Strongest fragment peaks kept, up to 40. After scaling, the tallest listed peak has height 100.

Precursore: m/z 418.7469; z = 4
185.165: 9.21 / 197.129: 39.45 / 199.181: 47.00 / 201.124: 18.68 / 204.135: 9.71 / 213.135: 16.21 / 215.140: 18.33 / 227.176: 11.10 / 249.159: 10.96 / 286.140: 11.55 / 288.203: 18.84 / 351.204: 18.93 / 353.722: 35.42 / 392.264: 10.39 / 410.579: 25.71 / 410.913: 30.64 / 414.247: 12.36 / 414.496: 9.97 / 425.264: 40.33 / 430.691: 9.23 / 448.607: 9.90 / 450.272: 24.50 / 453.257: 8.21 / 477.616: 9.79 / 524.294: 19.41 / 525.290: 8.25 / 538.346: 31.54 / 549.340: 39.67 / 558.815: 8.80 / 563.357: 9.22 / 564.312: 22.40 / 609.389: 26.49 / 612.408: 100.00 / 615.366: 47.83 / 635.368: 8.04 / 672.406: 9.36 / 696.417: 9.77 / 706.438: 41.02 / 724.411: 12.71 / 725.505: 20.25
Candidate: Q(+0.98)LSLARPQAPALHLR, 0.80; else another sequence or form, 0.20
Observed mass: 1670.958 Da
Marked peaks:
185.165: 9.21 unknown / 197.129: 39.45 unknown / 199.181: 47.00 unknown / 201.124: 18.68 unknown / 204.135: 9.71 unknown / 213.135: 16.21 y3 2+ / 215.140: 18.33 a2 / 227.176: 11.10 unknown / 249.159: 10.96 unknown / 286.140: 11.55 unknown / 288.203: 18.84 y2 / 351.204: 18.93 unknown / 353.722: 35.42 y6 2+ / 392.264: 10.39 unknown / 410.579: 25.71 y11 3+ / 410.913: 30.64 y11 3+ 13C / 414.247: 12.36 parent-H2O 4+ / 414.496: 9.97 parent-H2O 4+ 13C / 425.264: 40.33 y3 / 430.691: 9.23 unknown / 448.607: 9.90 unknown / 450.272: 24.50 unknown / 453.257: 8.21 internal-ARPQ / 477.616: 9.79 unknown / 524.294: 19.41 unknown / 525.290: 8.25 unknown / 538.346: 31.54 y4 / 549.340: 39.67 unknown / 558.815: 8.80 b11-H2O 2+ / 563.357: 9.22 unknown / 564.312: 22.40 unknown / 609.389: 26.49 y5 / 612.408: 100.00 unknown / 615.366: 47.83 y11 2+ / 635.368: 8.04 unknown / 672.406: 9.36 unknown / 696.417: 9.77 unknown / 706.438: 41.02 y6 / 724.411: 12.71 unknown / 725.505: 20.25 unknown

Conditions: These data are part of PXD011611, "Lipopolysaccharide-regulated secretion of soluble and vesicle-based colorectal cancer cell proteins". Sampled organism(s): Homo sapiens. Recorded for this sample: health: colorectal cancer. The protein sample was treated with trypsin for digestion. Instrument: Q Exactive (fragmentation by HCD).